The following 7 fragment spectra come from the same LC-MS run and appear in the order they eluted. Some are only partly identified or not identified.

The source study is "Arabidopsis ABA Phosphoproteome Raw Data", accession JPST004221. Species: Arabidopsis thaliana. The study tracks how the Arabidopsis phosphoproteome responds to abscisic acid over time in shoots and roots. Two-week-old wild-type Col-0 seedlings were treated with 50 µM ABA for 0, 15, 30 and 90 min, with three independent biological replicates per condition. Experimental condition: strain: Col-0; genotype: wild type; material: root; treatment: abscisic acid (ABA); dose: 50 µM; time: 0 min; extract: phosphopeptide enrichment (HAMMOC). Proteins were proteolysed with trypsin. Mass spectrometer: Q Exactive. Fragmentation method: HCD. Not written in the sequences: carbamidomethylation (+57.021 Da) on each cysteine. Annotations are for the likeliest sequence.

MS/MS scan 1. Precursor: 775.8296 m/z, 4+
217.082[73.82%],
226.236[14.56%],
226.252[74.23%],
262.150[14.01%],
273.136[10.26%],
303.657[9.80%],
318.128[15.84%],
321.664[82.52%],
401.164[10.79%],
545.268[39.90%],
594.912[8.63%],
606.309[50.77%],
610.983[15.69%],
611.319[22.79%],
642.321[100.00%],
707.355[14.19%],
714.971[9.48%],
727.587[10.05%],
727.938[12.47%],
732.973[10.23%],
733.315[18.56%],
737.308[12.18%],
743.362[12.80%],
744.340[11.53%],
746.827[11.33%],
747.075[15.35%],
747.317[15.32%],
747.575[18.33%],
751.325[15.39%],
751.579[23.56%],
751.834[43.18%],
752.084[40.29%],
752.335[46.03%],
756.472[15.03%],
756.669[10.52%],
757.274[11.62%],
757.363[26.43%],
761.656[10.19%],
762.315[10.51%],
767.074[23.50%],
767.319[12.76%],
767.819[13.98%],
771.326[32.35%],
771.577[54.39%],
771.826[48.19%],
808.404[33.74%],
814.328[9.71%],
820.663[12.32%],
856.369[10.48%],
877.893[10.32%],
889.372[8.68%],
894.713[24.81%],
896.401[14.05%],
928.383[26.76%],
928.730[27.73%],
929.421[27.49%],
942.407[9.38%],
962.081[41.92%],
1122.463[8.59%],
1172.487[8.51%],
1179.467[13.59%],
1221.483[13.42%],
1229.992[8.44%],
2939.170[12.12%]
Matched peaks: 262.150: y2, 545.268: y5, 273.136: y5^2+, 642.321: y6, 321.664: y6^2+, 743.362: y7, 757.363: y15^2+, 856.369: y24^3+, 894.713: y25^3+, 928.383: y26^3+, 962.081: y27^3+, 217.082: b2, 318.128: b3, 1179.467: b22^2+, 1229.992: b23^2+, 401.164: b4-18, 1221.483: b23-17^2+, 751.325: p-98^4+, 771.326: p-18^4+, 771.577: p-17^4+, 751.579: p-98^4+ 13C, 751.834: p-98^4+ 13C2, 752.084: p-98^4+ 13C3, 771.826: p-17^4+ 13C
Proposed peptide: SETTDDGLRQS[Phospho]SDDPSKGSEGQTPPGESR [40%] / SETTDDGLRQSS[Phospho]DDPSKGSEGQTPPGESR [35%] / SETT[Phospho]DDGLRQSSDDPSKGSEGQTPPGESR [15%]
Protein's organism: Arabidopsis thaliana

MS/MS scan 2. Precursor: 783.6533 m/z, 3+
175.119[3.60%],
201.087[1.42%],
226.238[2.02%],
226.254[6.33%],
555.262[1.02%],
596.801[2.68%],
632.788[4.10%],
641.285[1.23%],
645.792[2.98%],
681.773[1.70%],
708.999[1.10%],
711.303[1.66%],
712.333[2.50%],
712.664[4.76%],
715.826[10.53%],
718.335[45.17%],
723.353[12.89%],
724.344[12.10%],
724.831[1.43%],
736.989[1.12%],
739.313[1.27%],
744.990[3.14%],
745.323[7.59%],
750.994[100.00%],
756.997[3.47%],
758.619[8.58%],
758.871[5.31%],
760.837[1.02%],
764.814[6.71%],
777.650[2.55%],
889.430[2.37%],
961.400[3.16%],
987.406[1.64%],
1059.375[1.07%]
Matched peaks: 175.119: y1, 555.262: y4, 723.353: y6, 987.406: y8, 645.792: y10^2+, 760.837: y12^2+, 1059.375: b8, 681.773: b10^2+, 889.430: y8-98, 596.801: y10-98^2+, 961.400: b8-98, 632.788: b10-98^2+, 764.814: b12-98^2+, 750.994: p-98^3+, 777.650: p-18^3+
Proposed peptide: FNS[Phospho]RDETEFRPS[Phospho]PAHNER [90%]
Modifications: phosphorylation on S3 and phosphorylation on S12 | Monoisotopic mass: 2347.9373 Da | Mass error: +0.3 ppm | Cleavages seen: 6 of 17 | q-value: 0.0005 | Stretches of unproven order: F1-E6, T7-E8, F9-R10, P11-S12, P13-A14, H15-E17

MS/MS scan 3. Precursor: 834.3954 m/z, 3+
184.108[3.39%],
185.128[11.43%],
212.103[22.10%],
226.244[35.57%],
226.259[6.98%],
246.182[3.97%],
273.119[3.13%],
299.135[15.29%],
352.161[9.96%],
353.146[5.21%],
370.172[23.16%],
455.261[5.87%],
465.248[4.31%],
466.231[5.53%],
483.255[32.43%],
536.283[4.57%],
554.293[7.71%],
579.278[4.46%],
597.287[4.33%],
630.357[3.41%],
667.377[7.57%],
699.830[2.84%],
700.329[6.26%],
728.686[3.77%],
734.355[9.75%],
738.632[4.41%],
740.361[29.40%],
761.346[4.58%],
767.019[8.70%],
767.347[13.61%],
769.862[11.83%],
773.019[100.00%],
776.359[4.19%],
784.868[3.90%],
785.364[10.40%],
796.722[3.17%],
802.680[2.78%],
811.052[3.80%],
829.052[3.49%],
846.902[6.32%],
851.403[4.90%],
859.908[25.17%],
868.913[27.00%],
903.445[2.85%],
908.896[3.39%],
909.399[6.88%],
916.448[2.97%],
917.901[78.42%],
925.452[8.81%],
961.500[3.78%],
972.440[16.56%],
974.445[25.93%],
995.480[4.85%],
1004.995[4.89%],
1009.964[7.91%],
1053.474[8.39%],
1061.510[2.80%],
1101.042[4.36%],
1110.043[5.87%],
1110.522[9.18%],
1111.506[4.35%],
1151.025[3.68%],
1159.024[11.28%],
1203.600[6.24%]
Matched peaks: 246.182: y2, 630.357: y6, 961.500: y9, 1203.600: y11, 917.901: y16^2+, 974.445: y17^2+, 1009.964: y18^2+, 1053.474: y19^2+, 1159.024: y21^2+, 773.019: y21^3+, 185.128: b2, 483.255: b5, 554.293: b6, 667.377: b7, 769.862: y14-98^2+, 868.913: y16-98^2+, 908.896: y16-18^2+, 909.399: y16-17^2+, 925.452: y17-98^2+, 1061.510: y20-98^2+, 1110.043: y21-98^2+, 465.248: b5-18, 466.231: b5-17, 536.283: b6-18, 455.261: a5, 184.108: int(PN-28), 212.103: int(PN), 273.119: int(NSA), 299.135: int(PNS), 370.172: int(PNSA)
Proposed peptide: ALPNSAIPTS[Phospho]EHNQTTEANQAVK [95%]
Modifications: phosphorylation on S10 | Monoisotopic mass: 2500.1595 Da | Mass error: +1.9 ppm | Cleavages seen: 9 of 22 | Stretches of unproven order: A1-L2, P3-N4, P8-H12, N13-Q14, T15-E17, A18-A21, V22-K23

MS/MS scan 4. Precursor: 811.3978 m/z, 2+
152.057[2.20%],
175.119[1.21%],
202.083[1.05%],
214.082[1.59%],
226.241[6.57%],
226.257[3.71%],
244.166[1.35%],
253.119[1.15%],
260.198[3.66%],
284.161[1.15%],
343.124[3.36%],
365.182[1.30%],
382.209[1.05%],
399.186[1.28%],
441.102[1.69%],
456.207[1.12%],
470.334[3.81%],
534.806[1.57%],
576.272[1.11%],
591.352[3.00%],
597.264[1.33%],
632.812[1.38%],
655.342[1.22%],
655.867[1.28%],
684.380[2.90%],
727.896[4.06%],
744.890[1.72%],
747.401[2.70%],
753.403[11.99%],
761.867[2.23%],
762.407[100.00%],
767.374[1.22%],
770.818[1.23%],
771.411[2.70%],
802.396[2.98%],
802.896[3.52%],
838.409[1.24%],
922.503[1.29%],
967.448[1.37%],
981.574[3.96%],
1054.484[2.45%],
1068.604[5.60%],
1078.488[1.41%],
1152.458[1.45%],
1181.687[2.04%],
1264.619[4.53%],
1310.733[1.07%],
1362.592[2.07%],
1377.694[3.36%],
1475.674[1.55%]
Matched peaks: 260.198: y2, 470.334: y4, 981.574: y8, 1068.604: y9, 534.806: y9^2+, 1181.687: y10, 591.352: y10^2+, 1310.733: y11, 655.867: y11^2+, 684.380: y12^2+, 727.896: y13^2+, 441.102: b4, 1152.458: b10, 1362.592: b12, 1475.674: b13, 214.082: b3-98, 343.124: b4-98, 456.207: b5-98, 1054.484: b10-98, 576.272: b11-98^2+, 1264.619: b12-98, 632.812: b12-98^2+, 1377.694: b13-98, 762.407: p-98^2+, 802.396: p-18^2+, 802.896: p-18^2+ 13C
Proposed peptide: S[Phospho]SGEISPEREPLIK [98%]
Modifications: phosphorylation on S1 | Monoisotopic mass: 1620.7760 Da | Mass error: +3.1 ppm | Cleavages seen: 9 of 13 | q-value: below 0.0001 | Stretches of unproven order: P7-E10, P11-L12

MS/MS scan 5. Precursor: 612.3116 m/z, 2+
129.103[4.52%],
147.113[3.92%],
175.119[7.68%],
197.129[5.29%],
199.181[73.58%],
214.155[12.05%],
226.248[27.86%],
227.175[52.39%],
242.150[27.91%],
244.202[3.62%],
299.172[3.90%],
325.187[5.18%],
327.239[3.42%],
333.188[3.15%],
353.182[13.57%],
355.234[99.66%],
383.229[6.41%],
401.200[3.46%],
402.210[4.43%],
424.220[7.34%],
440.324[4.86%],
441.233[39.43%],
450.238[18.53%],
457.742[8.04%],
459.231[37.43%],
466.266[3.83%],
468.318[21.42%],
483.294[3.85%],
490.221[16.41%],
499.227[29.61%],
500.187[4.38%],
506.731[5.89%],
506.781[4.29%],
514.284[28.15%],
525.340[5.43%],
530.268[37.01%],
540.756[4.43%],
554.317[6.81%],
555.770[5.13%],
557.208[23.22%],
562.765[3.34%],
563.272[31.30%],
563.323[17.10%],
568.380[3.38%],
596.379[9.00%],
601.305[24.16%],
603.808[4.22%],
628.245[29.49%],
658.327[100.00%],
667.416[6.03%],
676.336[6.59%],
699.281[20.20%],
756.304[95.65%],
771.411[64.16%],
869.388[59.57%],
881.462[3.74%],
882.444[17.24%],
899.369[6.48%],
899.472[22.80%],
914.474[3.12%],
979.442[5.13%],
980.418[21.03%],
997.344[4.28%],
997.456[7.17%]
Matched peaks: 175.119: y1, 333.188: y3, 500.187: y4, 557.208: y5, 628.245: y6, 699.281: y7, 756.304: y8, 869.388: y9, 997.456: y10, 499.227: y10^2+, 555.770: y11^2+, 227.175: b2, 355.234: b3, 468.318: b4, 525.340: b5, 596.379: b6, 667.416: b7, 402.210: y4-98, 459.231: y5-98, 530.268: y6-98, 601.305: y7-98, 658.327: y8-98, 771.411: y9-98, 899.472: y10-98, 979.442: y10-18, 980.418: y10-17, 450.238: y10-98^2+, 490.221: y10-18^2+, 506.781: y11-98^2+, 199.181: a2, 327.239: a3, 440.324: a4, 568.380: a6, 563.323: p-98^2+, 214.155: int(LQ-28), 242.150: int(LQ), 299.172: int(QLG)
Proposed peptide: LLQLGAAGS[Phospho]ASR [80%] / LLQLGAAGSAS[Phospho]R [20%]

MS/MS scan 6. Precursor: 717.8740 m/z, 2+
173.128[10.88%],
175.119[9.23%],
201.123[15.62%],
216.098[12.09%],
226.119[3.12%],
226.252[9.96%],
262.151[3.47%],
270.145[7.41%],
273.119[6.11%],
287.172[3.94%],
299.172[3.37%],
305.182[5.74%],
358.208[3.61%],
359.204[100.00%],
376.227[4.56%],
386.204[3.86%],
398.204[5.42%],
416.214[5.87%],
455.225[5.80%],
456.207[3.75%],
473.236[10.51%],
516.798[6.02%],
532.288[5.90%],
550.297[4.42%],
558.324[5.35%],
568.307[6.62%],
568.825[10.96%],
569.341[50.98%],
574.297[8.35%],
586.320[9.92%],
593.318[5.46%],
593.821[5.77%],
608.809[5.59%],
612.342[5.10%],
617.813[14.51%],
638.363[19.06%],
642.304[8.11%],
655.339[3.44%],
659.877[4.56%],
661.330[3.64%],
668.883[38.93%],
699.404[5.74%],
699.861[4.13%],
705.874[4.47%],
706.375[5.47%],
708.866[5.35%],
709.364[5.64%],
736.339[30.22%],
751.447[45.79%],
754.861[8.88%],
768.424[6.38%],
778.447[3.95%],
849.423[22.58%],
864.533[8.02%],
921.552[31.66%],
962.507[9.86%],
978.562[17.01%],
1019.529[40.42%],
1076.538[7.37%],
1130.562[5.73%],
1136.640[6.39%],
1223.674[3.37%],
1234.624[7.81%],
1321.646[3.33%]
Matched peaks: 175.119: y1, 262.151: y2, 359.204: y3, 569.341: y5, 736.339: y6, 849.423: y7, 962.507: y8, 1019.529: y9, 574.297: y10^2+, 1234.624: y11, 617.813: y11^2+, 1321.646: y12, 661.330: y12^2+, 201.123: b2, 416.214: b4, 473.236: b5, 586.320: b6, 699.404: b7, 1076.538: b10, 638.363: y6-98, 751.447: y7-98, 376.227: y7-98^2+, 864.533: y8-98, 921.552: y9-98, 1130.562: y10-17, 1136.640: y11-98, 568.825: y11-98^2+, 608.809: y11-18^2+, 1223.674: y12-98, 612.342: y12-98^2+, 270.145: b3-18, 398.204: b4-18, 455.225: b5-18, 456.207: b5-17, 568.307: b6-18, 768.424: b8-98, 978.562: b10-98, 173.128: a2, 558.324: a6, 668.883: p-98^2+, 708.866: p-18^2+, 709.364: p-17^2+, 216.098: int(SQ), 273.119: int(SQG), 299.172: int(QGL), 386.204: int(SQGL)
Proposed peptide: LSSQGLLS[Phospho]PIPSR [99%]
Modifications: phosphorylation on S8 | Monoisotopic mass: 1433.7279 Da | Mass error: +3.8 ppm | Cleavages seen: 11 of 12 | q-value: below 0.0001 | Stretches of unproven order: P9-I10

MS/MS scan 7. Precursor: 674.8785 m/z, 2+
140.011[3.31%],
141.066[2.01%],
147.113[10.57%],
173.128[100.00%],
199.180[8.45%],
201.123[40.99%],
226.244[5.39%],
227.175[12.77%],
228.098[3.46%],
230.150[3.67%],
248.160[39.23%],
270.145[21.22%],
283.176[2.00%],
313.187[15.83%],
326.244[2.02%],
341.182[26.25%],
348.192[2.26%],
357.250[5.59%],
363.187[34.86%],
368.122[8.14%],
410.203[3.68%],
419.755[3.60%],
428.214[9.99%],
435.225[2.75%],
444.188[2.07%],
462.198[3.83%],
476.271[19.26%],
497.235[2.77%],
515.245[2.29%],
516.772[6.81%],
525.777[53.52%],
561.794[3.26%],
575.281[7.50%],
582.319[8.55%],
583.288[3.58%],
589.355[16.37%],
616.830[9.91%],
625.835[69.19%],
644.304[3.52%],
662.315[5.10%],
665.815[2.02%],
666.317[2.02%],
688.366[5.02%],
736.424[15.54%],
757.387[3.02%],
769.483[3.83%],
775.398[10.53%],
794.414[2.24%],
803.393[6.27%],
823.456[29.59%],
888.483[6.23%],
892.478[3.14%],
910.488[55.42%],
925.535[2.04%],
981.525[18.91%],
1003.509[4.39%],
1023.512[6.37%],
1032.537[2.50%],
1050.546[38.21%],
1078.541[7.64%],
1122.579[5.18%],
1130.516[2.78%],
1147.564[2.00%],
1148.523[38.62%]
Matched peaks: 147.113: y1, 357.250: y3, 769.483: y7, 1023.512: y9, 1122.579: y10, 561.794: y10^2+, 227.175: b2, 326.244: b3, 419.755: y8-98^2+, 925.535: y9-98, 199.180: a2
Proposed peptide: LLVSS[Phospho]PTTLPLK [60%] / LLVS[Phospho]SPTTLPLK [30%]